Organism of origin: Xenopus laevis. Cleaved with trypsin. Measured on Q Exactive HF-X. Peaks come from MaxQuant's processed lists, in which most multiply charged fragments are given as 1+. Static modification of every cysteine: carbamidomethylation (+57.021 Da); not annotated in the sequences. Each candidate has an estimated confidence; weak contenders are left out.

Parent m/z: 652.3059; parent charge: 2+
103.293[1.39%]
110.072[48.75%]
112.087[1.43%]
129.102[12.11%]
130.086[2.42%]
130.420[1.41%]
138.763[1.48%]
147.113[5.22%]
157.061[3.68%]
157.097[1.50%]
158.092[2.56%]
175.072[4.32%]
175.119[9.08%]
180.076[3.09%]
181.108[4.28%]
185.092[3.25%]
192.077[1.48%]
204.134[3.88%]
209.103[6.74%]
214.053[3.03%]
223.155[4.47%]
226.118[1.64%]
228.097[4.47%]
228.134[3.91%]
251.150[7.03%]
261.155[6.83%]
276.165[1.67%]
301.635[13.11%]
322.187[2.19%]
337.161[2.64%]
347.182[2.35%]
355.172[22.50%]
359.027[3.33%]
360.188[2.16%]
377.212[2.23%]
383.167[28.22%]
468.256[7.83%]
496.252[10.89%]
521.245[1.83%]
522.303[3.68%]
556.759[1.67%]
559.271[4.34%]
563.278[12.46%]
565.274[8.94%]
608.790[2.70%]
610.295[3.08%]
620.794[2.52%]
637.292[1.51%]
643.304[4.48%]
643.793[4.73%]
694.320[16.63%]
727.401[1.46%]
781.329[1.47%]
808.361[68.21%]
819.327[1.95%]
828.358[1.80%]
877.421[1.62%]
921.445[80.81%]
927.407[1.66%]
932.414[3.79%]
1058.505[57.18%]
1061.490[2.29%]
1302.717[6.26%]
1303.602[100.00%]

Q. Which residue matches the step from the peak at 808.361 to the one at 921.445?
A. A residue mass of 113.084, that of leucine or isoleucine (L/I), matches the observed gap of 113.084.

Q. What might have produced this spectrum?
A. SSAHLNMGETTR (confident)

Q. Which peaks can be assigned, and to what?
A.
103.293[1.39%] [?]
110.072[48.75%] [Imm-H]
112.087[1.43%] [Imm-R-NH3]
129.102[12.11%] [?]
130.086[2.42%] [?]
130.420[1.41%] [?]
138.763[1.48%] [?]
147.113[5.22%] [?]
157.061[3.68%] [b2-H2O]
157.097[1.50%] [?]
158.092[2.56%] [y1-NH3]
175.072[4.32%] [b2]
175.119[9.08%] [y1]
180.076[3.09%] [?]
181.108[4.28%] [internal-AH-CO]
185.092[3.25%] [?]
192.077[1.48%] [?]
204.134[3.88%] [?]
209.103[6.74%] [internal-AH]
214.053[3.03%] [?]
223.155[4.47%] [internal-HL-CO]
226.118[1.64%] [?]
228.097[4.47%] [b3-H2O]
228.134[3.91%] [internal-LN]
251.150[7.03%] [internal-HL]
261.155[6.83%] [?]
276.165[1.67%] [y2]
301.635[13.11%] [?]
322.187[2.19%] [internal-AHL]
337.161[2.64%] [?]
347.182[2.35%] [?]
355.172[22.50%] [a4]
359.027[3.33%] [?]
360.188[2.16%] [y3-NH3]
377.212[2.23%] [y3]
383.167[28.22%] [b4]
468.256[7.83%] [a5]
496.252[10.89%] [b5]
521.245[1.83%] [y9-NH3++]
522.303[3.68%] [?]
556.759[1.67%] [y10-NH3++]
559.271[4.34%] [?]
563.278[12.46%] [y5]
565.274[8.94%] [y10++]
608.790[2.70%] [y11++]
610.295[3.08%] [b6]
620.794[2.52%] [?]
637.292[1.51%] [?]
643.304[4.48%] [precursor-H2O++]
643.793[4.73%] [precursor-NH3++]
694.320[16.63%] [y6]
727.401[1.46%] [?]
781.329[1.47%] [b8-NH3]
808.361[68.21%] [y7]
819.327[1.95%] [?]
828.358[1.80%] [?]
877.421[1.62%] [?]
921.445[80.81%] [y8]
927.407[1.66%] [b9]
932.414[3.79%] [?]
1058.505[57.18%] [y9]
1061.490[2.29%] [?]
1302.717[6.26%] [?]
1303.602[100.00%] [precursor]

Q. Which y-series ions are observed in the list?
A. y1, y2, y3, y5, y6, y7, y8, y9, y10 and y11.

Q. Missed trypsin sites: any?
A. None were missed.

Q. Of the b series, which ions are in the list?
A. b2, b4, b5, b6 and b9.

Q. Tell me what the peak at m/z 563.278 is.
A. m/z: 563.278 | Ion: y5 | Description: the last 5 residues (GETTR), charge 1+